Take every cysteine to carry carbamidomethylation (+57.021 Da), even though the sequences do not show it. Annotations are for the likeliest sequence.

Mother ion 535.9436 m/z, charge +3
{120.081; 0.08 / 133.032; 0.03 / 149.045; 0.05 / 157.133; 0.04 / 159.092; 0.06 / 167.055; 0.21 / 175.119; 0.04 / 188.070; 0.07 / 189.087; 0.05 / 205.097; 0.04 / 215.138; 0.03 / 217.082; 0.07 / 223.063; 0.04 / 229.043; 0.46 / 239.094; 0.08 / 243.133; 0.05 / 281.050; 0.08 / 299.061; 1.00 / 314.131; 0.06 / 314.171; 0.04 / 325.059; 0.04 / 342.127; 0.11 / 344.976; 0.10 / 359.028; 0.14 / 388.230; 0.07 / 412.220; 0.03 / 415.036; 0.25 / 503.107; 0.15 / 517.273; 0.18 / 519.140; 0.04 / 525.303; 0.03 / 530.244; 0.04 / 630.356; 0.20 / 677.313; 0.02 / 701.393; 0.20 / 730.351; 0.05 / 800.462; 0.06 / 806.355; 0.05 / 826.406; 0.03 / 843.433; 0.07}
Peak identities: 120.081 (imm. F) | 175.119 (y1) | 189.087 (a2) | 217.082 (b2) | 314.171 (internal LEA) | 388.230 (y3) | 517.273 (y4) | 530.244 (b5) | 630.356 (y5) | 677.313 (b6) | 701.393 (y6) | 800.462 (y7) | 806.355 (b7)
Ranked matches:
- SELEAFEVALENVR: 0.99
Chemical formula: C70H112N18O25
Calculated mass: 1604.8046 Da
Share of listed intensity explained: 25%
Precursor neutral mass: 1604.809 Da

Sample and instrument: Recorded for this sample: method: data-dependent acquisition. The proteins were cleaved with trypsin. Which fragmentation method? HCD.